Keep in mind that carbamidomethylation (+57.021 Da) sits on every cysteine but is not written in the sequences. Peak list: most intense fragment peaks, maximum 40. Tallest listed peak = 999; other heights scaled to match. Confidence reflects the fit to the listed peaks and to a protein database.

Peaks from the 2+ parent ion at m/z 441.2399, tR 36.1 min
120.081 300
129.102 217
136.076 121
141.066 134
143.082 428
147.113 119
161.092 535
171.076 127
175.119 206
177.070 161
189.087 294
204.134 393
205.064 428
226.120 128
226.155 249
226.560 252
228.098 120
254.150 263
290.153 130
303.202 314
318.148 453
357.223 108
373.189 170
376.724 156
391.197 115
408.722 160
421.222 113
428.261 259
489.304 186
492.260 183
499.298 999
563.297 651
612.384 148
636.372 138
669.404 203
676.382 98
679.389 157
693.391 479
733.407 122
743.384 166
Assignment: STGFSVVGK 99%
Mods: none; Molecular formula: C39H64N10O13; Precursor mass error: -0.2 ppm; Share of listed intensity explained: 33%; Bond coverage: 6 of 8; From protein: Glutamyl-tRNA(Gln) amidotransferase subunit A (gatA, A0ABX5QSR1); Protein's organism: Fervidobacterium changbaicum; Observed mass: 880.465 Da; Stretches of unproven order: S1-T2, S5-V6
Labelled peaks:
m/z 161.092: a2
m/z 693.391: y7
m/z 204.134: y2
m/z 303.202: y3
m/z 120.081: immonium F
m/z 189.087: b2
m/z 129.102: y1-H2O
m/z 489.304: y5
m/z 636.372: y6
m/z 171.076: b2-H2O
m/z 228.098: b3-H2O
m/z 147.113: y1
m/z 391.197: internal GFSV
Probably co-isolated: M(ox)GIAAVM(ox)R (2+), giving y1 175.119, b2 205.064, b3 318.148, y3 421.222, y4 492.260, y5 563.297, y6 676.382, y7 733.407

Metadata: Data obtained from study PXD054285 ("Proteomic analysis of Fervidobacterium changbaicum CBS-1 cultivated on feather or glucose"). Organism: Fervidobacterium changbaicum. The sample: strain: CBS-1; genome: CP026721. The digestion used trypsin. Tandem mass spectra were obtained on Orbitrap Exploris 480.